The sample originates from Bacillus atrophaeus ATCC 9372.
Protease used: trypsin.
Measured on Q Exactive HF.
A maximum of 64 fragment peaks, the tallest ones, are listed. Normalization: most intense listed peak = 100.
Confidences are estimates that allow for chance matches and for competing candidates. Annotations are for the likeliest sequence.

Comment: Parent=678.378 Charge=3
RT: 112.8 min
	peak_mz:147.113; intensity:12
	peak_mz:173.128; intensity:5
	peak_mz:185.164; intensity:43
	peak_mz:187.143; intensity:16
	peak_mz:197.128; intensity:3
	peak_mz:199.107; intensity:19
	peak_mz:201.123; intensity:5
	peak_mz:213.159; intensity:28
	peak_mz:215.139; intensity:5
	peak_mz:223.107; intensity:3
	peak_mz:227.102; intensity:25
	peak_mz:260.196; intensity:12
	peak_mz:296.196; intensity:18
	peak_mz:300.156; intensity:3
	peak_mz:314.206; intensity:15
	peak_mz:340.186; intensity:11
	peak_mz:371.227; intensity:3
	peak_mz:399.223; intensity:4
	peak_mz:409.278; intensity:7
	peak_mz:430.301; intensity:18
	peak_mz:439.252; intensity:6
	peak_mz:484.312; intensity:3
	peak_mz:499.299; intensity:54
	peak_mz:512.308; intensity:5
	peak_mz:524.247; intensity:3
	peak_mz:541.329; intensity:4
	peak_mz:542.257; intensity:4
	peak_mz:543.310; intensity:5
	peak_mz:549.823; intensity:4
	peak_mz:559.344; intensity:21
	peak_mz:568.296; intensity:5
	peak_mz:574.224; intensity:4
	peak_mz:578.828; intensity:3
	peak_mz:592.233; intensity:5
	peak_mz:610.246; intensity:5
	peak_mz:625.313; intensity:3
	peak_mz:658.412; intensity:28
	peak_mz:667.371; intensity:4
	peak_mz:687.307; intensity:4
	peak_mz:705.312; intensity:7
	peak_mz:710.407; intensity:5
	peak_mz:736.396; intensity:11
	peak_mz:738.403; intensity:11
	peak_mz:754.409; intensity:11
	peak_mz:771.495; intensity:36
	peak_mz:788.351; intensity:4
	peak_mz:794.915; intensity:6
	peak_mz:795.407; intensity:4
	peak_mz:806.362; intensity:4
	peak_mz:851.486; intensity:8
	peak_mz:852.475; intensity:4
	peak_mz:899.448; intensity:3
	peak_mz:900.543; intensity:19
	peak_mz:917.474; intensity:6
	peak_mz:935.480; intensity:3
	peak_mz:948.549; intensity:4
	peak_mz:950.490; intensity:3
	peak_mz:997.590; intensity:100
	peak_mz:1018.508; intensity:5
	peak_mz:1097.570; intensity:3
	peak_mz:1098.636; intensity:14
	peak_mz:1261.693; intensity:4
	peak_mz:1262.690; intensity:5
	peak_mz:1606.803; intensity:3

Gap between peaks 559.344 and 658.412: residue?
They sit 99.068 apart, and that matches valine (V) (residue mass 99.068).

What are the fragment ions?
{"y1": 147.113, "y2": 260.196, "y3 2+": 187.143, "y4": 430.301, "y5": 559.344, "y6": 658.412, "y7": 771.495, "y8": 900.543, "y9": 997.590, "y9 2+": 499.299, "y10": 1098.636, "y10 2+": 549.823, "y11": 1261.693, "b2": 213.159, "b3": 314.206, "b5": 484.312, "b6": 541.329, "b10": 935.480, "y16-H2O 2+": 794.915, "y16-NH3 2+": 795.407, "b3-H2O": 296.196, "b4-H2O": 409.278, "b8-H2O": 667.371, "b9-H2O": 754.409, "b10-H2O": 917.474, "b11-H2O": 1018.508, "a2": 185.164, "internal-VT-CO": 173.128, "internal-TI-H2O": 197.128, "internal-TP": 199.107, "internal-VT": 201.123, "internal-TI": 215.139, "internal-PE": 227.102, "internal-EGL": 300.156, "internal-PEL": 340.186, "internal-VTIG": 371.227, "internal-LVEG": 399.223, "internal-PELV": 439.252, "internal-PELVE": 568.296, "internal-PELVEG": 625.313, "y11 M+1": 1262.690}

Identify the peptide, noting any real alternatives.
IVTIGGGSSYTPELVEGLIK
Confidence: very high

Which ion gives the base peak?
m/z 997.590 corresponds to y9, i.e. the last 9 residues (PELVEGLIK), charge 1+.

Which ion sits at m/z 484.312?
You are looking at b5 at m/z 484.312, which corresponds to the first 5 residues (IVTIG), charge 1+.

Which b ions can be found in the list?
b2, b3, b5, b6 and b10.